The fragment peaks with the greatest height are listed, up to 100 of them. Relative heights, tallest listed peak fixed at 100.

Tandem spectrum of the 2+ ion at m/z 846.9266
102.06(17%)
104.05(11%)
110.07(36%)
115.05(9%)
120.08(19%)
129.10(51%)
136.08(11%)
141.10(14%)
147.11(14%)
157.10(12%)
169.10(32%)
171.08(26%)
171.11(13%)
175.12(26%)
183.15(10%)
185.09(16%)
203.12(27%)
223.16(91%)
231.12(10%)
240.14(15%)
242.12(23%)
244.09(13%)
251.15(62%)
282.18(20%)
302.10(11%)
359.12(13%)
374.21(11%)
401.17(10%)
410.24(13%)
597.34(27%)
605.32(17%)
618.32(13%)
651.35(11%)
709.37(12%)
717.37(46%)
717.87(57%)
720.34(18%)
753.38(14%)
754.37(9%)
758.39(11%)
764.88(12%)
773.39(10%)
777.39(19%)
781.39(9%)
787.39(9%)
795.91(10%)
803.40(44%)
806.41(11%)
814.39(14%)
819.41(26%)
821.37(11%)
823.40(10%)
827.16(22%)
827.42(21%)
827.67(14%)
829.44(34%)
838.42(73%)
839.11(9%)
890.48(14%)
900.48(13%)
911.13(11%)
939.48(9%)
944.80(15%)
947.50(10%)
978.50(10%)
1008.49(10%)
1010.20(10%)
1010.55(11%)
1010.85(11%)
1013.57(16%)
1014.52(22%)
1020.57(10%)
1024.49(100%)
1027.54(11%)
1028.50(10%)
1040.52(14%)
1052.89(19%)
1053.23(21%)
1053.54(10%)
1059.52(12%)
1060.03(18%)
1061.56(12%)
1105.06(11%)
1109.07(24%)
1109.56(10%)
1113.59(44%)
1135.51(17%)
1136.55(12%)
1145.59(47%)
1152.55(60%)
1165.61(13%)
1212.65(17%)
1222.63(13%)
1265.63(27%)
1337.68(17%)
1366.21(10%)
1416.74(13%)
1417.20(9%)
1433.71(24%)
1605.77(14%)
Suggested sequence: STAPALQWGYNSLER (99%)
Elemental formula: C75H113N21O24
Monoisotopic mass: 1691.8267 Da
Mass error: +7.0 ppm
Share of listed intensity explained: 30%
Protein: Small ribosomal subunit protein uS12 (rpsL, A0A8S0XAM9)
Organism: Acididesulfobacillus acetoxydans
Measured neutral mass: 1691.839 Da
Assignments: 102.06 [imm. E] | 136.08 [imm. Y] | 171.08 [b2-H2O] | 175.12 [y1] | 240.14 [int(APA)] | 242.12 [b3-H2O] | 282.18 [int(PAL)] | 410.24 [int(PALQ)] | 618.32 [y5] | 651.35 [b7-H2O] | 717.37 [y12²⁺] | 781.39 [y6] | 803.40 [y14²⁺] | 821.37 [y7-NH3] | 838.42 [y7] | 1024.49 [y8] | 1135.51 [y9-NH3] | 1152.55 [y9] | 1265.63 [y10] | 1433.71 [y12] | 1605.77 [y14]
Likely interfering peptide: GGEDPTTTDANLVAGRLDPGNFENKVDMEAVR (4+, m/z 847.91): 115.05 [b2] | 244.09 [b3] | 720.34 [y6] | 819.41 [y7] | 947.50 [y8]

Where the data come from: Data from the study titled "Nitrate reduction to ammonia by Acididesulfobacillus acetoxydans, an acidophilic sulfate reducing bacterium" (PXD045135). organism=Acididesulfobacillus acetoxydans. Sample conditions: strain: DSM 29876; material: cells; medium: anoxic basal medium with glycerol and yeast extract; time: mid-exponential phase; treatment: sulfate as electron acceptor (20 mM sulfate). Proteolysis: trypsin. Instrument and fragmentation method: Orbitrap Exploris 480, HCD.